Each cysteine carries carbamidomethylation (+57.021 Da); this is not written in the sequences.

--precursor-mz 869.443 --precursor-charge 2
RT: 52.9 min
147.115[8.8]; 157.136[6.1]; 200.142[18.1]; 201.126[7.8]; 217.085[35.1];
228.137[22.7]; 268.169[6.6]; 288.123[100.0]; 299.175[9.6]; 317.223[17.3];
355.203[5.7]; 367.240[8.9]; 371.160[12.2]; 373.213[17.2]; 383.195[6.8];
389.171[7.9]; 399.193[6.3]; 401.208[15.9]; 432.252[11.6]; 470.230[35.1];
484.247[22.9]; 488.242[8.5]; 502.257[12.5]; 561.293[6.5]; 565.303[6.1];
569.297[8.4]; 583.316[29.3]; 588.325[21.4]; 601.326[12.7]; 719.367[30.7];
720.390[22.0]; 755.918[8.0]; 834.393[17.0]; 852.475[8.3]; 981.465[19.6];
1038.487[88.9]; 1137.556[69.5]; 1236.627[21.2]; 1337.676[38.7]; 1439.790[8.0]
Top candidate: TDAITVVGFDGTEDGLK, firm, 99%
Mods: none | Monoisotopic mass: 1736.8469 Da | Cleavages seen: 13 of 16 | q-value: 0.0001 | Protein: D-ribose ABC transporter substrate-binding protein (RAK27_09695, A0AAW9K6B9) | Precursor neutral mass: 1736.871 Da
Peak annotations: {"b3+": 288.12, "y10+": 1038.49, "y11+": 1137.56, "y13+": 1337.68, "b2+": 217.09, "y7+": 719.37, "b6-H2O+": 583.32, "b5-H2O+": 484.25, "y12+": 1236.63, "y9+": 981.47, "y3+": 317.22, "a4+": 373.21, "y8+": 834.39, "b4+": 401.21, "b6+": 601.33, "b5+": 502.26, "y4+": 432.25, "y1+": 147.12, "TV internal": 201.13, "b4-H2O+": 383.20, "y5+": 561.29}

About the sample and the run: Sample conditions: material: bacterial cells; medium: meat simulation medium; time: exponential growth phase. Proteins were cut into peptides with trypsin. Run on Q Exactive HF-X, fragmented with HCD.